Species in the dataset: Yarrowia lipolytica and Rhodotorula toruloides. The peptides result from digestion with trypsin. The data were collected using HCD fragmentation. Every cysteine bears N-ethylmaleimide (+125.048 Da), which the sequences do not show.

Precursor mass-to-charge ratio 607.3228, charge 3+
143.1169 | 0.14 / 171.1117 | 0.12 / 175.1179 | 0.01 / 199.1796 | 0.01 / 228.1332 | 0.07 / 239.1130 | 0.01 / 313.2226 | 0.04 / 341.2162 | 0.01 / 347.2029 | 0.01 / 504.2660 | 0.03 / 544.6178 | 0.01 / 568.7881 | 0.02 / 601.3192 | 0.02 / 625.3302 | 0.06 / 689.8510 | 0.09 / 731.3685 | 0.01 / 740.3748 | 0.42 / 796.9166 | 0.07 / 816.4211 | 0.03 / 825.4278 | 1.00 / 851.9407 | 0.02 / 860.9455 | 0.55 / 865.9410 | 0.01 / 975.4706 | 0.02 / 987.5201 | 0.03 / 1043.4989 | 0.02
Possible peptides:
1. VAGLTELEREDFIATR: secure
Mods: none
Molecular formula: C79H130N22O27
Monoisotopic mass: 1818.9476 Da
Precursor mass error: -0.6 ppm
Intensity explained: 96%
Labelled peaks: {"a2": 143.1169, "b2": 171.1117, "y1": 175.1179, "b3": 228.1332, "a4": 313.2226, "b4": 341.2162, "y3": 347.2029, "y8++": 504.2660, "y9++": 568.7881, "precursor-H2O+++": 601.3192, "y10++": 625.3302, "y11++": 689.8510, "y12-H2O++": 731.3685, "y12++": 740.3748, "y13++": 796.9166, "y14-H2O++": 816.4211, "y14++": 825.4278, "y15-H2O++": 851.9407, "y15++": 860.9455}